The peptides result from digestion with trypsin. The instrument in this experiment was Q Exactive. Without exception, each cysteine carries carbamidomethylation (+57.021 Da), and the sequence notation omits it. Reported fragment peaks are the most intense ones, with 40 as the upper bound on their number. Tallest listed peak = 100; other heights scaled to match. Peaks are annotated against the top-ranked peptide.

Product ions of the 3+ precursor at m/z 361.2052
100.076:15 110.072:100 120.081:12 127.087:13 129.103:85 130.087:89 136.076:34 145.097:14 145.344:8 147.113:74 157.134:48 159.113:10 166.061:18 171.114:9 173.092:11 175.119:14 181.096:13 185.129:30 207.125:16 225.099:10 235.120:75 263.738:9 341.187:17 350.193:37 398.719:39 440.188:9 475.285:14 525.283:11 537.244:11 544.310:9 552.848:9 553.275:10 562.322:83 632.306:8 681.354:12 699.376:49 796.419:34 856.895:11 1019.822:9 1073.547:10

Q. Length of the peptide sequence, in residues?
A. The peptide has 11 residues.

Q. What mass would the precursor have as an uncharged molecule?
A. Neutral mass = 3 × (m/z − 1.00728) = 1080.594 Da.

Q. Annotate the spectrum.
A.
ion	m/z
y1+ +K	147.113
y3++ +GI	159.113
y5+ +GT	475.285
y6+ +S	562.322
y7+ +H	699.376
y7++	350.193
y8+ +P	796.419
y8++	398.719
b2+ +LA	185.129
y1-H2O+	129.103
y1-NH3+	130.087
y6-H2O+	544.310
y7-H2O++	341.187
a2+	157.134
int(AT-CO)	145.097
int(GI)	171.114
int(AT)	173.092
int(PH-CO)	207.125
int(HS)	225.099
int(PH)	235.120
int(PHSGTG)	537.244
imm. H	110.072

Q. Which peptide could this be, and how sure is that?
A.
#1 LATPHSGTGIK	near certain, 99%

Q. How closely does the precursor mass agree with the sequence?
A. The calculated m/z equals 361.2049; accordingly, the error equals +0.9 ppm.